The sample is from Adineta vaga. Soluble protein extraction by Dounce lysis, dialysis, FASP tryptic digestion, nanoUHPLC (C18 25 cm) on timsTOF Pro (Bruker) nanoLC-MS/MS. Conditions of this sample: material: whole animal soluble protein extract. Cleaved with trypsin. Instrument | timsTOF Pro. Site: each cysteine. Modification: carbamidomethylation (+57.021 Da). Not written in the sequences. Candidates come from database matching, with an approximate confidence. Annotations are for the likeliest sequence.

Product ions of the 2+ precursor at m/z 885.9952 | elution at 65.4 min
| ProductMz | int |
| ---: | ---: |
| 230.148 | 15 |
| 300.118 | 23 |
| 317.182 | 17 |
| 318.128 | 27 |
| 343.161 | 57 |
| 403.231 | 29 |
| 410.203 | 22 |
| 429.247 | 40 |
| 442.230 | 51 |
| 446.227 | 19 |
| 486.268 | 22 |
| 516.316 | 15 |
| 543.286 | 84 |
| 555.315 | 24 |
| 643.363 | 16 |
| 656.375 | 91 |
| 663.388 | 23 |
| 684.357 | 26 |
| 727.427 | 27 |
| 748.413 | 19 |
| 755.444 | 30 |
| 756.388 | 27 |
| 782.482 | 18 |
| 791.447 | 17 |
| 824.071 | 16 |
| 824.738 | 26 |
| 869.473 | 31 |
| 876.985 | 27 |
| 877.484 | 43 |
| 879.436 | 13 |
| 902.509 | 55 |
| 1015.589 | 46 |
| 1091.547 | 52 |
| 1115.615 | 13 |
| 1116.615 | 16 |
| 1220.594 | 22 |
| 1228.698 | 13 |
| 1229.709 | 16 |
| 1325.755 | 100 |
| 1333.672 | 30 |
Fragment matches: [(429.247, "y5+"), (486.268, "y6+"), (656.375, "y8+"), (755.444, "y9+"), (902.509, "y10+"), (1015.589, "y11+"), (1325.755, "y14+"), (663.388, "y14++"), (727.427, "y15++"), (318.128, "b3+"), (446.227, "b4+"), (543.286, "b5+"), (756.388, "b7+"), (869.473, "b8+"), (1115.615, "b10+"), (1228.698, "b11+"), (643.363, "b12++"), (300.118, "b3-H2O+"), (876.985, "parent-H2O++"), (877.484, "parent-NH3++"), (230.148, "int TK"), (317.182, "int STK"), (1116.615, "b10+ 13C"), (1229.709, "b11+ 13C")]
Candidates:
* [Acetyl]-SSTKPNVIFVLGGPGAGK (99%)
Modified residues: acetylation on the N-terminus
Chemical formula: C80H131N21O24
Calculated monoisotopic mass: 1769.9676 Da
Precursor error: +4.7 ppm
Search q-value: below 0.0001
Measured neutral mass: 1769.976 Da